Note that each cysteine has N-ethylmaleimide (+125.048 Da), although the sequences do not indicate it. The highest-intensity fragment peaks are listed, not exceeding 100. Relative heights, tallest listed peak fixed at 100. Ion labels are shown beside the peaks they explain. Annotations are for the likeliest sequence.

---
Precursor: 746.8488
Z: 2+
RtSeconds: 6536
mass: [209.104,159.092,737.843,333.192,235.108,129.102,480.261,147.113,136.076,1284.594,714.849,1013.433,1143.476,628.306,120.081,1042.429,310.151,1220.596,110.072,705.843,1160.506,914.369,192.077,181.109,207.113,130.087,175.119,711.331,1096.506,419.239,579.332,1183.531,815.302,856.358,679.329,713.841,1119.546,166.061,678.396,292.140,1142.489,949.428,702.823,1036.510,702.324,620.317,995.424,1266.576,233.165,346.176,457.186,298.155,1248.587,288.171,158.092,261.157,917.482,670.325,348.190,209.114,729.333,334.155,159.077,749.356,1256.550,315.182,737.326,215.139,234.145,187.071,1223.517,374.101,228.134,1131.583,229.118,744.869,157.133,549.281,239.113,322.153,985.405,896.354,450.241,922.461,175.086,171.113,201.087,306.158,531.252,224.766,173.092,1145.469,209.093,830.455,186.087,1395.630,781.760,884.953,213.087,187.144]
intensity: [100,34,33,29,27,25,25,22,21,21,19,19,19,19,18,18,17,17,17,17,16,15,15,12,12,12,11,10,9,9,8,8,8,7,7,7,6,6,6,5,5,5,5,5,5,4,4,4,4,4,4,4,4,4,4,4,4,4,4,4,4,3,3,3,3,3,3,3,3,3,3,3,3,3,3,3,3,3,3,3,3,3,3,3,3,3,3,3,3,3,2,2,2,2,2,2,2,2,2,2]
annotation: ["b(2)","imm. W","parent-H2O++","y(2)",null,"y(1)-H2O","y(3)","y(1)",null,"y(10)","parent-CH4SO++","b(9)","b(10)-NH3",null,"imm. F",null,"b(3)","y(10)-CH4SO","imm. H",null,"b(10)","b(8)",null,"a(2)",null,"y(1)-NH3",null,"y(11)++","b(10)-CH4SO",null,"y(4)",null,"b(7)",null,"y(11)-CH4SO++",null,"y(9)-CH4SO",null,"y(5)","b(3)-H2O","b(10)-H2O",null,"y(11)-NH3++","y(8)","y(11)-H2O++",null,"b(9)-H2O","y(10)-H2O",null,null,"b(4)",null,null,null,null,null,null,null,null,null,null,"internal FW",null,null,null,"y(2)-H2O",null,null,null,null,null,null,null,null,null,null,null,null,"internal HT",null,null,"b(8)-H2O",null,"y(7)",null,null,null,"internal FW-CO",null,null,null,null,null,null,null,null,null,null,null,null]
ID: AHTM[+15.9949]NEDVVFWK (99%)
Modified residues: oxidation on M4; Molecular formula: C67H97N17O20S; Monoisotopic mass: 1491.6816 Da; Error: +0.9 ppm; Matched intensity: 64%; Cleavages seen: 10 of 11; Source protein: Clathrin heavy chain (Chc, P29742); Taxon: Drosophila melanogaster; Stretches of unproven order: E6-D7

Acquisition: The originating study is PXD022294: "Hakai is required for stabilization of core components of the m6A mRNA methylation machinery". The sample is from Drosophila melanogaster. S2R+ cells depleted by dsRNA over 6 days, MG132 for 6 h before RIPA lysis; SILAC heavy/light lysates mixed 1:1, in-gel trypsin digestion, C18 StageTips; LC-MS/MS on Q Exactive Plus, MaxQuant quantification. Recorded for this sample: strain: S2R+; material: cells; genotype: control knockdown (lacZ dsRNA). The proteins were cleaved with trypsin. The measurements used Q Exactive Plus as the mass spectrometer and HCD for fragmentation.